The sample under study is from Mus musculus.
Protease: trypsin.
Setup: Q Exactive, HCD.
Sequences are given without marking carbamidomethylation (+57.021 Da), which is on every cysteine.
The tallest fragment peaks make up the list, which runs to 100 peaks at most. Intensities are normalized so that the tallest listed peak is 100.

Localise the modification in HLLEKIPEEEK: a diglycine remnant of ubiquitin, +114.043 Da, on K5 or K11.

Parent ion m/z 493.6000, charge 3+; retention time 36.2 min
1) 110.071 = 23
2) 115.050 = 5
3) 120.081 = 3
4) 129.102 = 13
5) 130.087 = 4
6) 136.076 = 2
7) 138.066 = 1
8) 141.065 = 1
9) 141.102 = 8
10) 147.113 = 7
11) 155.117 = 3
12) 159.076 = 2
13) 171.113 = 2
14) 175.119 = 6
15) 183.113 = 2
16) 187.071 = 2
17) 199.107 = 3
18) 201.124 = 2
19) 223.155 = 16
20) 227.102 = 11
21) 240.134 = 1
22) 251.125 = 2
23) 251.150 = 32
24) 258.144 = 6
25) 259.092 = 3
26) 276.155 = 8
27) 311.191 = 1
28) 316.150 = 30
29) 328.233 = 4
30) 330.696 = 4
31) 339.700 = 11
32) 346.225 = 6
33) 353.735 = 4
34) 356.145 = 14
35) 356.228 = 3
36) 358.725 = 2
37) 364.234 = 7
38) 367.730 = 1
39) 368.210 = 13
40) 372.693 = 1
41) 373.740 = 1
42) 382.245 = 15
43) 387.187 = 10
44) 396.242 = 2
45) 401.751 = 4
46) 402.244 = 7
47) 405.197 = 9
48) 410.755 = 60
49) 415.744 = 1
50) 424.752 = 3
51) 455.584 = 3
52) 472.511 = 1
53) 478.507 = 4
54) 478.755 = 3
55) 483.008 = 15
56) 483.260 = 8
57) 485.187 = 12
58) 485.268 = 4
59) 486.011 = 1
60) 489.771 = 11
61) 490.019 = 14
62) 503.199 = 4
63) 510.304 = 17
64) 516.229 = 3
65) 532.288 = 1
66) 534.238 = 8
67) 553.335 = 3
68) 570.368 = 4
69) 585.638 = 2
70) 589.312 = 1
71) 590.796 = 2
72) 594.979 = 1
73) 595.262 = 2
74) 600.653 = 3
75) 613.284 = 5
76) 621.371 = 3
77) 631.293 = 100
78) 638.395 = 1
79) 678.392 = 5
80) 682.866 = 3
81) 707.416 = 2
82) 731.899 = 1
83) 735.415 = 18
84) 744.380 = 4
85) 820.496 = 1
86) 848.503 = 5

For y5++ at 316.150, y5 at 631.293 and b5 at 735.415, K5 gives a match and placement on K11 gives none. The modification sits at K5, so the peptide is HLLEK[GG]IPEEEK.

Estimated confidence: confident
Assignments:
110.071  immonium H
129.102  y1-H2O
130.087  y1-NH3
147.113  y1
199.107  internal PE-CO
223.155  a2
227.102  internal PE
251.150  b2
258.144  y2-H2O
259.092  internal EE
276.155  y2
316.150  y5++
328.233  internal K[GG]I-CO
346.225  b3-H2O
356.145  internal PEE
356.228  internal K[GG]I
364.234  b3
368.210  b5++
372.693  y6++
387.187  y3-H2O
405.197  y3
415.744  b6-H2O++
424.752  b6++
485.187  internal PEEE
485.268  internal LEK[GG]
516.229  y4-H2O
534.238  y4
613.284  y5-H2O
631.293  y5
707.416  a5
735.415  b5
744.380  y6
848.503  b6